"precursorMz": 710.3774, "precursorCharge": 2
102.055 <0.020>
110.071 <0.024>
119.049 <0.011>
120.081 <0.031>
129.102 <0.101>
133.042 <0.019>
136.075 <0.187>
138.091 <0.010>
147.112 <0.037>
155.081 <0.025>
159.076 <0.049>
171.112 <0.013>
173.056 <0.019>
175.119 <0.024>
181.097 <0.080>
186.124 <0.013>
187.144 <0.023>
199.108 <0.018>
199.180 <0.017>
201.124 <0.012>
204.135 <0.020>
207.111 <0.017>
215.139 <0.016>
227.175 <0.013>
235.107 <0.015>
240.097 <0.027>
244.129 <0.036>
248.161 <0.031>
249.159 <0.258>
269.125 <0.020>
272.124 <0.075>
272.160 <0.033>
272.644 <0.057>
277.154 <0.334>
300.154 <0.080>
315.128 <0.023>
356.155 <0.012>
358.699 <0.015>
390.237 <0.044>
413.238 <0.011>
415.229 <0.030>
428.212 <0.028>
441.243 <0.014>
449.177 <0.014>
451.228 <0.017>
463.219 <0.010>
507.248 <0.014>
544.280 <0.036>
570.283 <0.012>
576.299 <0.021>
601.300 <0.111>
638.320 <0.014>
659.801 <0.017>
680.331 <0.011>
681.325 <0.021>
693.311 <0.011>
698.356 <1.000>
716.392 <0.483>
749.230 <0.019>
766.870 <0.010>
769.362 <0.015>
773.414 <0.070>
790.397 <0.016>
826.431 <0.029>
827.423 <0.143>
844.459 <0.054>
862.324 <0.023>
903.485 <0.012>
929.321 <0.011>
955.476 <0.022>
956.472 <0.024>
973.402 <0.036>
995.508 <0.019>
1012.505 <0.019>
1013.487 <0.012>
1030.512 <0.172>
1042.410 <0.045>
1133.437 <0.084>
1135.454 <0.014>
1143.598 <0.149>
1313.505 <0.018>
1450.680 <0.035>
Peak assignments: 129.10 y1-H2O, 136.08 immonium Y, 147.11 y1, 155.08 internal PG, 187.14 internal IT-CO, 199.18 internal LI-CO, 201.12 internal SI, 215.14 internal IT, 227.18 internal LI, 248.16 y2, 249.16 a2, 269.13 internal PGN, 272.16 internal IE(cam)-CO, 277.15 b2, 300.15 internal IE(cam), 315.13 internal E(cam)Q, 356.16 internal PGNS, 358.70 y7 2+, 390.24 b3, 413.24 internal LIE(cam), 428.21 internal IE(cam)Q, 507.25 y9-NH3 2+, 570.28 internal PGNSIT, 576.30 b4, 716.39 y7, 826.43 y8-H2O, 827.42 y8-NH3, 1012.51 y9-H2O, 1013.49 y9-NH3, 1030.51 y9, 1143.60 y10
Best candidate: YLIE(cam)QPGNSITK (90%)
Formula: C63H102N16O21 | Mass error: -0.2 ppm | Cleavages seen: 6 of 11 | Protein match: Ankyrin (Fjoh_4067, A5FCJ6) | Location: 76-87 | Species: Flavobacterium johnsoniae

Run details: Biological source: Flavobacterium johnsoniae. Sample conditions: strain: CJ1827 (streptomycin-resistant derivative of ATCC 17061); material: cell lysate; medium: Casitone Yeast Extract (CYE); extract: anti-GFP co-immunoprecipitation after DSSO cross-linking. Digest: trypsin. Spectra were acquired on Q Exactive Plus. Charge deconvolution was applied to those fragments whose charge was readable.